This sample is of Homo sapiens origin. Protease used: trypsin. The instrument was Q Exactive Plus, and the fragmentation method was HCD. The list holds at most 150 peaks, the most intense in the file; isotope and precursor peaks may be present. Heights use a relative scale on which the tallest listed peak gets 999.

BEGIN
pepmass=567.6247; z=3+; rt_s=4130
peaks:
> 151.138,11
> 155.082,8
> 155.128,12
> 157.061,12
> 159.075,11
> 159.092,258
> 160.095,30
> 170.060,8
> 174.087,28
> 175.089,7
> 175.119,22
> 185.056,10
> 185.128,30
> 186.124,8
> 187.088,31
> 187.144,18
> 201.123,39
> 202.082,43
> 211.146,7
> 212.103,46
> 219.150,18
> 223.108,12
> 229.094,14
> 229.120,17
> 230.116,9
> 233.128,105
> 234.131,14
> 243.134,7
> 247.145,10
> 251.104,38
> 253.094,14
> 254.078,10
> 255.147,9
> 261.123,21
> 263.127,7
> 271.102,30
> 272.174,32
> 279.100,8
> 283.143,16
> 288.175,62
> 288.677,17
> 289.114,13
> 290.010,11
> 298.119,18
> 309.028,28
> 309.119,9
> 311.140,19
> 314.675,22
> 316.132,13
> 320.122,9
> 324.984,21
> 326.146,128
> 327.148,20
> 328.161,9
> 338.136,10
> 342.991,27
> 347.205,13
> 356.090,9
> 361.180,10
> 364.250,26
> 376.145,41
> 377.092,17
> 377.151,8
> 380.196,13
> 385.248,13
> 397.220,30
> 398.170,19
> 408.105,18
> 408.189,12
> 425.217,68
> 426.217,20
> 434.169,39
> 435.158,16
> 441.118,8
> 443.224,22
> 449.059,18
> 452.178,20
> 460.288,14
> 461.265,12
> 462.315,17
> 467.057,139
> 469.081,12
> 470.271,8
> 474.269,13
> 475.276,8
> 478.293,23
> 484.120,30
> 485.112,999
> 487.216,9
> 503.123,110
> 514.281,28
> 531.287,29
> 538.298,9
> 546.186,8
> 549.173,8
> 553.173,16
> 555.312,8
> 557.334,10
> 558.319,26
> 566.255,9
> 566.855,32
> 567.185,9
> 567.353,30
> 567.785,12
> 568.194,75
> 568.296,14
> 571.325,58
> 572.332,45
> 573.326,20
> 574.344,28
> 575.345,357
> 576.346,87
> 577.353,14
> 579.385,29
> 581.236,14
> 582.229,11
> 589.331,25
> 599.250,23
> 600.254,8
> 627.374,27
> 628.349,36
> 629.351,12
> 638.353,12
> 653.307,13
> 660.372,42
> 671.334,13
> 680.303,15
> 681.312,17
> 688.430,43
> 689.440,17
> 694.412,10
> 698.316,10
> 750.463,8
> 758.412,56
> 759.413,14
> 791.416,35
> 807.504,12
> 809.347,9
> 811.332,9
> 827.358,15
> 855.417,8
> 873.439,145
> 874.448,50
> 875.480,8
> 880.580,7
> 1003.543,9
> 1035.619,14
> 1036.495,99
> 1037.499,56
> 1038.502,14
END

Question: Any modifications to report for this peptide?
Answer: Yes, list a SILAC label on K14.

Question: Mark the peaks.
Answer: 575.345 y5, 159.092 immonium W, 326.146 internal PNN, 576.346 y5 isotope, 425.217 internal PNNV, 288.175 y5++, 202.082 b2, 688.430 y6, 434.169 b4-H2O, 271.102 b3-H2O, 160.095 immonium W isotope, 174.087 a2, 558.319 y5-NH3, 364.250 y3, 478.293 y4, 599.250 b5, 261.123 a3, 426.217 internal PNNV isotope, 452.178 b4, 327.148 internal PNN isotope, 398.170 internal SYF, 288.677 y5++ isotope, 827.358 b7, 680.303 b6-H2O, 577.353 y5 2nd isotope, 581.236 b5-H2O, 289.114 b3, 461.265 y4-NH3, 151.138 y1, 338.136 internal SSY, 698.316 b6, 185.056 b2-NH3, 1003.543 y8, 320.122 internal SSY-H2O, 328.161 internal NNV, 809.347 b7-H2O, 600.254 b5 isotope, 175.089 a2 isotope

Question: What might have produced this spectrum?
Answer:
1. NSSYFVEWIPNNVK(+4), high